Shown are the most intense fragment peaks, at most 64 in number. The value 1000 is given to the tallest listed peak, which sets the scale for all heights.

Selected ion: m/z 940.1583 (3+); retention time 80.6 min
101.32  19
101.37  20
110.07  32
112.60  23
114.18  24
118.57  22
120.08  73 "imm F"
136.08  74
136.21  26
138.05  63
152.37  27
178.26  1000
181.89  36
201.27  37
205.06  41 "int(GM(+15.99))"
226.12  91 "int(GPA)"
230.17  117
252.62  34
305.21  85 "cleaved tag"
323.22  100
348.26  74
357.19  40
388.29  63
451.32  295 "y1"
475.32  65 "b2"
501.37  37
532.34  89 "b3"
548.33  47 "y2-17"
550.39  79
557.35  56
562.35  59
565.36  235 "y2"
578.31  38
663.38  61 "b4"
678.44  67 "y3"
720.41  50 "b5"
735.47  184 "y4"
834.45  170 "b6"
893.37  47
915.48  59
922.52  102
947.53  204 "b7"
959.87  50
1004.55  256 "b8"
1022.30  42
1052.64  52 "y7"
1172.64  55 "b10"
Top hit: (+304.21)-GIGMGNLGPAGM(+15.99)GM(+15.99)EGIGFGINK(+304.21)
Match probability: 99%
Mods: a TMTpro tag on the N-terminus, oxidation on M12, oxidation on M14 and a TMTpro tag on K23
Formula: C109[13C]14H202N28[15N]4O36S3
Share of listed intensity explained: 47%
Protein match: Heterogeneous nuclear ribonucleoprotein M (Hnrnpm, Q9D0E1)
Protein's organism: Mus musculus

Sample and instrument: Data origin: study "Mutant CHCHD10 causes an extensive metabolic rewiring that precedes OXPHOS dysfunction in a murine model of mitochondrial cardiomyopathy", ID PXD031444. The material is from Mus musculus. The sample: material: heart. Protein cleavage by trypsin. Spectra were recorded on Orbitrap Fusion Lumos using HCD fragmentation.